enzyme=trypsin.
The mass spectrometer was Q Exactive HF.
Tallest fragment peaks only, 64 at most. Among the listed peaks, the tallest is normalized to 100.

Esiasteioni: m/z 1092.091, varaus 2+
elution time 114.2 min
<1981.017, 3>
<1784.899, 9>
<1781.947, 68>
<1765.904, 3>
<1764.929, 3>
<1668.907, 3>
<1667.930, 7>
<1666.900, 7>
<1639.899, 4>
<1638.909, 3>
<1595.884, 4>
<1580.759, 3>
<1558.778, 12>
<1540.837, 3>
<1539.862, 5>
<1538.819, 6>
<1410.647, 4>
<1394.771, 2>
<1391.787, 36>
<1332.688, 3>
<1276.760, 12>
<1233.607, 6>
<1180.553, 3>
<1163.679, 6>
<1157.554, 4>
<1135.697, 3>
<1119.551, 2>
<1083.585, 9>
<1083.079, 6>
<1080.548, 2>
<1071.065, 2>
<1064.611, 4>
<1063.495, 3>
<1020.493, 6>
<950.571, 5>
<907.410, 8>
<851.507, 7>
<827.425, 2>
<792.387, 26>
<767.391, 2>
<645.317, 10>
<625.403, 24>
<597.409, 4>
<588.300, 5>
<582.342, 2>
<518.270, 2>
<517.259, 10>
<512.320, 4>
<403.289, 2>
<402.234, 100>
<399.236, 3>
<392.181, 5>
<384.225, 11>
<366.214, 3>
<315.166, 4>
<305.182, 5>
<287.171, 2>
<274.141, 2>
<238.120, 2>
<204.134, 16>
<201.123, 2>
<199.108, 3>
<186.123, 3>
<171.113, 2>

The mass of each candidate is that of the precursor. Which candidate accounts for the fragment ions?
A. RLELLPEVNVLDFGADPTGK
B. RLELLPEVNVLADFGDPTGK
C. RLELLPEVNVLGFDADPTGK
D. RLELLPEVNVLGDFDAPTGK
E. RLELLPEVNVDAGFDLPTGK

Answer: A

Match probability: 99%
Peaks accounted for: {"int. PT-CO": 171.113, "y_2-H2O": 186.123, "int. PT": 199.108, "y_2": 204.134, "y_3-H2O": 287.171, "y_3": 305.182, "y_4-H2O": 384.225, "b_3": 399.236, "y_4": 402.234, "b_4": 512.320, "y_5": 517.259, "b_10++": 582.342, "y_6": 588.300, "a_5": 597.409, "b_5": 625.403, "y_7": 645.317, "y_8": 792.387, "y_16-H2O++": 827.425, "b_7": 851.507, "y_9": 907.410, "b_8": 950.571, "y_10": 1020.493, "b_9": 1064.611, "precursor-H2O++": 1083.079, "precursor-NH3++": 1083.585, "y_11": 1119.551, "b_10": 1163.679, "y_12": 1233.607, "b_11": 1276.760, "y_13": 1332.688, "b_12": 1391.787, "y_15": 1558.778, "b_14": 1595.884, "a_15": 1638.909, "a_15 iso1": 1639.899, "b_15": 1666.900, "b_16-NH3": 1764.929, "b_16": 1781.947}